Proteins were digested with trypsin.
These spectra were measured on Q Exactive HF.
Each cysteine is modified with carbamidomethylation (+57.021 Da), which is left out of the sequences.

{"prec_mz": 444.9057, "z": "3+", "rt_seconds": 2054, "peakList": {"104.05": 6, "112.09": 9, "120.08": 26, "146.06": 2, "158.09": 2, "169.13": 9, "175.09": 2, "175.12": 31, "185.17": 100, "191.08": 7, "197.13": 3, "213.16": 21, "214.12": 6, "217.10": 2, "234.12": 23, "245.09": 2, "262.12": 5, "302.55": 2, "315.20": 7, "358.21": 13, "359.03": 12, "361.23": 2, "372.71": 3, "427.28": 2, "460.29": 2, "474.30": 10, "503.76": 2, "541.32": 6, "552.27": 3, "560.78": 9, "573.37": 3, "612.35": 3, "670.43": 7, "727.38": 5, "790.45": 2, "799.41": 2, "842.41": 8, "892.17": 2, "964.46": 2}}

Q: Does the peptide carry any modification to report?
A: None to report.

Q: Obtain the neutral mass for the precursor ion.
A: First m/z − 1.00728, then × 3: 1331.695 Da.

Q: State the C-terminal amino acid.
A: Arginine, symbol R.

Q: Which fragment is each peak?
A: immonium R-NH3 (112.09) | immonium F (120.08) | y1-NH3 (158.09) | y1 (175.12) | a2 (185.17) | b2 (213.16) | int. VN (214.12) | int. NF-CO (234.12) | int. NF (262.12) | y5²⁺ (315.20) | y6²⁺ (372.71) | y3-NH3 (427.28) | y8²⁺ (503.76) | y4-NH3 (541.32) | y9-NH3²⁺ (552.27) | y9²⁺ (560.78) | y5-NH3 (612.35) | y6-NH3 (727.38) | y7-NH3 (842.41)

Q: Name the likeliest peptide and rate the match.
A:
1. LVNFDDANLRR (prob. 0.99)

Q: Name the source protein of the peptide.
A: Probable cell division protein WhiA (whiA, A0A2T7WJK1, Microbacterium testaceum), residues 224 to 234; number of other genes with the same peptide: 1.

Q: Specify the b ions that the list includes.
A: b2.

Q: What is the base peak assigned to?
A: m/z 185.17: a2, the first 2 residues (LV), charge 1+, minus CO.

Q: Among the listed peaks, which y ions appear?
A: y1, y5, y6, y8 and y9.